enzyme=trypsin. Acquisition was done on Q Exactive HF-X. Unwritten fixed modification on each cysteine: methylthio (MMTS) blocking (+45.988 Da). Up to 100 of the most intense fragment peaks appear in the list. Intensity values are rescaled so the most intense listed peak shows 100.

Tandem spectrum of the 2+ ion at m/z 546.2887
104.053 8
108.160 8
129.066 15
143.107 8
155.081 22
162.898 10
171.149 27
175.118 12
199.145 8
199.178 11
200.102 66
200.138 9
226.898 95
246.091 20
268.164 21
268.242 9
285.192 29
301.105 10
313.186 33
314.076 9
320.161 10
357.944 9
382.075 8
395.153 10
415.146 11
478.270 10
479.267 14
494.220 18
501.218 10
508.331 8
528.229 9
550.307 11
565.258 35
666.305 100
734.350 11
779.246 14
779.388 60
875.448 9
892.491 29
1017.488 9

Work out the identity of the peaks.
y1 175.118, y3 395.153, y4 494.220, y5 565.258, y6 666.305, y7 779.388, b2 129.066, b3 200.102, b4 313.186, y8-NH3 875.448, a4 285.192

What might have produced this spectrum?
GAALITAVACR, probability 99%

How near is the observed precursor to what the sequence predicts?
By calculation the m/z is 546.2886, which means an error of +0.1 ppm.